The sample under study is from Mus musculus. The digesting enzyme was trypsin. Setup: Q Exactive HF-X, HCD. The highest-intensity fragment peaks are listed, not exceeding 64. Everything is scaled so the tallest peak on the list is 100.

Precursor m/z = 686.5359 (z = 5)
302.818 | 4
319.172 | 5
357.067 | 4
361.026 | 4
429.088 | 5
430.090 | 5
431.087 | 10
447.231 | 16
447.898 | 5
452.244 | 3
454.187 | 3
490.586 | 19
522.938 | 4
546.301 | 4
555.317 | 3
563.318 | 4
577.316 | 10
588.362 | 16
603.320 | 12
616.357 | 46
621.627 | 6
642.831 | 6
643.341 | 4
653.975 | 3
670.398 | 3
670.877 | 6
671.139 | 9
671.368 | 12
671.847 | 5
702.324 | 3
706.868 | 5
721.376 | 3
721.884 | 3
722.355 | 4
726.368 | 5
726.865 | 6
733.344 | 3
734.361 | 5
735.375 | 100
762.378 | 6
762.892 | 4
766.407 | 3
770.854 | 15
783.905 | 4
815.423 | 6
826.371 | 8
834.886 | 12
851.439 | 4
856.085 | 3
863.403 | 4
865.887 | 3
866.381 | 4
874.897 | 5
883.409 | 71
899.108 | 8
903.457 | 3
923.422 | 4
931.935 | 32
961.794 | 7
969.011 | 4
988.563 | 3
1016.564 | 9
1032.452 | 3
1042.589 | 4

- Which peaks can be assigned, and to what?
  319.17,y3
447.23,y4
447.90,b12^3+
452.24,b8^2+
490.59,b14^3+
522.94,b15^3+
546.30,y5
555.32,b5
577.32,b10^2+
603.32,y6
621.63,y16^3+
642.83,b11^2+
653.98,y17^3+
706.87,b13^2+
726.37,b14-18^2+
726.87,b14-17^2+
734.36,y7
735.38,b14^2+
770.85,y13^2+
783.91,b15^2+
826.37,y14-17^2+
834.89,y14^2+
856.09,b23^3+
863.40,y8
874.90,y15-17^2+
883.41,y15^2+
899.11,b24^3+
923.42,y16-17^2+
931.94,y16^2+
961.79,b26^3+
988.56,a9
1016.56,b9

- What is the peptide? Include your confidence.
  ELRGVPNHIHMGAGPPPQFNRMEEMGVQSGR
ID confidence: 0.99
Competing matches: -

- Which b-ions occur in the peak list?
  b5, b8, b9, b10, b11, b12, b13, b14, b15, b23, b24 and b26.

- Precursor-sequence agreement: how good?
  Calc. m/z 686.5362, error -0.5 ppm.

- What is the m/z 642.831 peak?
  The peak at m/z 642.831 comes from b11^2+, that is, the first 11 residues (ELRGVPNHIHM), charge 2+.

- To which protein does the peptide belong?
  Protein CASC3 (Casc3, Q8K3W3), residues 483 to 513.